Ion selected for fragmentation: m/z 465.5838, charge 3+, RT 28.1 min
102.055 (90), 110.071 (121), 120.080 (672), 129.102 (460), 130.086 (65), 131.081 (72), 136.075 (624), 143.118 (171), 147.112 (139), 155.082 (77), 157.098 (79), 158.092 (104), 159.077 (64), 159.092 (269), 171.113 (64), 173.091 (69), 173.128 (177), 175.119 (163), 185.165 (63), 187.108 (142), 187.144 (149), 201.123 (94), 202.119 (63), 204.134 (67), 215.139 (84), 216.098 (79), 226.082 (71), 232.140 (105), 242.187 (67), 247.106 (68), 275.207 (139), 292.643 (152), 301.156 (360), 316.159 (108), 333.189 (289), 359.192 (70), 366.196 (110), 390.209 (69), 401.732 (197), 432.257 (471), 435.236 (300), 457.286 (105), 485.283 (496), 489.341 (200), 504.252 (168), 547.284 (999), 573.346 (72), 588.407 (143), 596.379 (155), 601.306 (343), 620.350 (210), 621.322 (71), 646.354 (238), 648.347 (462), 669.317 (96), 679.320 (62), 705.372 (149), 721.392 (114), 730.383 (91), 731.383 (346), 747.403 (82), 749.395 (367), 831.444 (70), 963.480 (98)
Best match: (+57.02)-RVTAYTVDVTGR (60%)
Measured neutral mass: 1393.730 Da
Assignments:
mz,ion
131.081,TG-CO internal
136.075,imm. Y
155.082,TA-H2O internal
158.092,y1-NH3
159.077,TG internal
173.091,TA internal
173.128,VT-CO internal
175.119,y1
201.123,VT internal
232.140,y2
316.159,y3-NH3
333.189,y3
366.196,b6-H2O 2+
432.257,y4
457.286,a4
485.283,b4
547.284,y5
620.350,a5
646.354,y6
648.347,b5
731.383,b6-H2O
747.403,y7
749.395,b6
831.444,b7-NH3

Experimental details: The origin of the sample is Mus musculus. The sample: material: keratinocytes; genotype: Cre-inducible TurboID-MAP3K1 transgenic. Peptides were produced with trypsin as the protease. Tandem mass spectra were obtained on Orbitrap Eclipse by means of HCD fragmentation.